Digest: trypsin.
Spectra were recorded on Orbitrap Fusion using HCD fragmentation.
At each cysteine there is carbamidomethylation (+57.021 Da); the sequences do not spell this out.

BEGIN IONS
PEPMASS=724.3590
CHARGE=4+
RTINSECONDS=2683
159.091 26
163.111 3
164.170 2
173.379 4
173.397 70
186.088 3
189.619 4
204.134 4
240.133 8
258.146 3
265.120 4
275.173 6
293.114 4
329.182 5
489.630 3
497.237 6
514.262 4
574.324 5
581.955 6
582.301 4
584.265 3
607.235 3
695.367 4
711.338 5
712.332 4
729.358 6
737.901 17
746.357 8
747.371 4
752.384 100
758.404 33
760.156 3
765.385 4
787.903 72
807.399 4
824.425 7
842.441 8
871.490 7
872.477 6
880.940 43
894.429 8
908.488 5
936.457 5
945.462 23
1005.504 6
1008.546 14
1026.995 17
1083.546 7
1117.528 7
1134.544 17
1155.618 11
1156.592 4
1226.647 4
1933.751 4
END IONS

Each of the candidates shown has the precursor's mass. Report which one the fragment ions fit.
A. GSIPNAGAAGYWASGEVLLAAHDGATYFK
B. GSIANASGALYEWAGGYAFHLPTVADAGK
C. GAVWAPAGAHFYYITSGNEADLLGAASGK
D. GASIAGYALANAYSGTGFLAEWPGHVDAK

B, i.e. GSIANASGALYEWAGGYAFHLPTVADAGK.

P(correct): 99%
Fragment annotation: imm W = 159.091, int(AN) = 186.088, y2 = 204.134, b3-H2O = 240.133, b3 = 258.146, int(YE-CO) = 265.120, y3 = 275.173, int(YE) = 293.114, b4 = 329.182, b6-NH3 = 497.237, b6 = 514.262, b7-NH3 = 584.265, y13^2 = 695.367, b9-H2O = 711.338, b9-NH3 = 712.332, b9 = 729.358, y15^2 = 752.384, y8 = 758.404, y22^3 = 765.385, y16^2 = 787.903, b10-H2O = 824.425, b10 = 842.441, y9 = 871.490, y17^2 = 880.940, y18-H2O^2 = 936.457, y18^2 = 945.462, b11 = 1005.504, y10 = 1008.546, y19^2 = 1026.995, y20^2 = 1083.546, b22^2 = 1117.528, b12 = 1134.544, y11 = 1155.618, y12 = 1226.647